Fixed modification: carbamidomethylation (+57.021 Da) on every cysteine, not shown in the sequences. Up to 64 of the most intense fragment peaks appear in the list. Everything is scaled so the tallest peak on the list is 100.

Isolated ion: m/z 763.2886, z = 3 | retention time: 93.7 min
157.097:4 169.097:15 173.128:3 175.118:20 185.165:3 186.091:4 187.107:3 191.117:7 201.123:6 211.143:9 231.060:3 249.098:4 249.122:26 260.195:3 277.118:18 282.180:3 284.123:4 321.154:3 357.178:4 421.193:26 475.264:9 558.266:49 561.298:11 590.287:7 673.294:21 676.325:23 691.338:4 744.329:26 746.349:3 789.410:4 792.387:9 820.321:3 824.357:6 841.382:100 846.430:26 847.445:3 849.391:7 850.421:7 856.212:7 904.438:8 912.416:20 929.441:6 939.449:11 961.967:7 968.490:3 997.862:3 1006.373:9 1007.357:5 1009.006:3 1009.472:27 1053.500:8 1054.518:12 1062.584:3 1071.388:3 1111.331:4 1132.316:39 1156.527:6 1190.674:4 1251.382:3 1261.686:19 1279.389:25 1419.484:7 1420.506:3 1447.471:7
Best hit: FEEEDDDDDFPAPADGYYR with a sodium ion in place of a proton (+21.982 Da); the site is not settled, probability 0.90
Source protein: Synaptic vesicle glycoprotein 2A (Sv2a, Q9JIS5); Position in protein: 49-67; Species: Mus musculus
Annotation:
ion	m/z
y7	841.382
y4	558.266
b9	1132.316
y9	1009.472
y7 2+	421.193
a2	249.122
y6	744.329
b10	1279.389
y5	673.294
y8	912.416
y1	175.118
b2	277.118
PA internal	169.097
y17 2+	1006.373
b12	1447.471
a12	1419.484
y7-NH3	824.357
PAD internal	284.123
y17-NH3 2+	997.862
a10	1251.382
DD internal	231.060
y2-NH3	321.154

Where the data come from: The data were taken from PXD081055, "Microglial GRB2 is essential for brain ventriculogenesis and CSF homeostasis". The sample was prepared from Mus musculus. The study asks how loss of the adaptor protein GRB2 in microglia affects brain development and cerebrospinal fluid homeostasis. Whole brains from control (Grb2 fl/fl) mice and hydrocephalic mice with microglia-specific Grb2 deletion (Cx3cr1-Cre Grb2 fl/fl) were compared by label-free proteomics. Sample details: material: whole brain; genotype: wild type (Grb2 fl/fl control). Proteins were digested with trypsin. Recorded with HCD fragmentation (instrument: Q Exactive Plus).